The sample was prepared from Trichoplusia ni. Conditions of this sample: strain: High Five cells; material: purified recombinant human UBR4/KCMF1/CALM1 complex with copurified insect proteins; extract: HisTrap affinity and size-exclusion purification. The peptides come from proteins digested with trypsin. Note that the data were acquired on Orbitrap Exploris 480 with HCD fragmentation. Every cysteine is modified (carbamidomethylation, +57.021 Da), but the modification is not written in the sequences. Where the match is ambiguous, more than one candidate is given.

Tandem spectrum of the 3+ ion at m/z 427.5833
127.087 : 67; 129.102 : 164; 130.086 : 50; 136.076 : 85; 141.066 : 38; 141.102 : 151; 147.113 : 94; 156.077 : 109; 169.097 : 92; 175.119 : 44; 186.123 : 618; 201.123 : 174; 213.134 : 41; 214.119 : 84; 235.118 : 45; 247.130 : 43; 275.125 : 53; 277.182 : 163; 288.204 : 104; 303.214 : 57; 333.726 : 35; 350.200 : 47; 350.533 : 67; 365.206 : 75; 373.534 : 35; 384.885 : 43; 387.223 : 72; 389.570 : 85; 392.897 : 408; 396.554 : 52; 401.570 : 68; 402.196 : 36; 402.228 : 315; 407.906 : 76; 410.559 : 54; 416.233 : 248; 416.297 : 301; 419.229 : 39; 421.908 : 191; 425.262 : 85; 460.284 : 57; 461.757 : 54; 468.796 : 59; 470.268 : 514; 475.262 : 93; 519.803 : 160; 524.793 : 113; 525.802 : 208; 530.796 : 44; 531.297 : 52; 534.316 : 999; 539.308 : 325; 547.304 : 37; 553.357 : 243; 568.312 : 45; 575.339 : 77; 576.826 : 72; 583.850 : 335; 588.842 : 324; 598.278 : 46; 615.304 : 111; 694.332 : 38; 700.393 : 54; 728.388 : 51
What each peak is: 147.11 is y1 +K; 303.21 is y2 +R; 416.30 is y3 +I; 553.36 is y4 +H; 277.18 is y4^2+; 333.73 is y5^2+ +L; 468.80 is y7^2+ +RN; 534.32 is y8^2+ +M; 583.85 is y9^2+ +V; 389.57 is y9^3+; 214.12 is b2 +NV; 615.30 is b5 +MRN; 728.39 is b6 +L; 129.10 is y1-H2O; 130.09 is y1-NH3; 460.28 is y7-NH3^2+; 525.80 is y8-NH3^2+; 575.34 is y9-NH3^2+; 598.28 is b5-NH3; 186.12 is a2; 700.39 is a6; 421.91 is prec-NH3^3+
Match: NVMRNLHIRK
Match confidence: 99%
Could also be: none
Mods: none; Error: -1.1 ppm; Protein's organism: Trichoplusia ni; Neutral mass: 1279.728 Da; Stretches of unproven order: R4-N5